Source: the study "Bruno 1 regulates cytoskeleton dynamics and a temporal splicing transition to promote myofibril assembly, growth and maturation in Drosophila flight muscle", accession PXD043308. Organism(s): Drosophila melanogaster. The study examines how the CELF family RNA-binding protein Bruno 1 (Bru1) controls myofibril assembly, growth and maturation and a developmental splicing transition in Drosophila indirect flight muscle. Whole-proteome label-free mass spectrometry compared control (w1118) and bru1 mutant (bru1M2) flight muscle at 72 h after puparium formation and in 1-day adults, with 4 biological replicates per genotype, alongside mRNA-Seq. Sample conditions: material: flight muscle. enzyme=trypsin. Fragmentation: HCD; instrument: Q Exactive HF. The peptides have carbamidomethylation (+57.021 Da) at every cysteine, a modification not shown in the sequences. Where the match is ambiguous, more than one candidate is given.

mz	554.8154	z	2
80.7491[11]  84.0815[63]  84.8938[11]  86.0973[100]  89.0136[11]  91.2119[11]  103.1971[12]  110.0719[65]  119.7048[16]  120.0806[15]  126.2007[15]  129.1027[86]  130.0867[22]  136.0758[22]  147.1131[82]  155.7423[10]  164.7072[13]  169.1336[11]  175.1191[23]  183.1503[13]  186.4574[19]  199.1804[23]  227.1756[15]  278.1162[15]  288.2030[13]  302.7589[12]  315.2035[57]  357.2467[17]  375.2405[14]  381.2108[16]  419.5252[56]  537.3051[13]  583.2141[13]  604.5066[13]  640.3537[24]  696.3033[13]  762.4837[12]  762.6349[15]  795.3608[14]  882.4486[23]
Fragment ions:
86.0973	immonium L/I
110.0719	immonium H
175.1191	y1
199.1804	a2
227.1756	b2
288.2030	y2
640.3537	y5
882.4486	y7
Best candidate: LLNQHQSIR
ID confidence: 98%
Chemical formula: C47H81N17O14; Mass error: +1.2 ppm; Share of listed intensity explained: 28%; Bond coverage: 4 of 8; Protein match: Spectrin beta chain (beta-Spec, Q00963); Position in protein: 1097-1105; Protein's organism: Drosophila melanogaster; Precursor neutral mass: 1107.616 Da; Stretches of unproven order: N3-Q4, H5-S7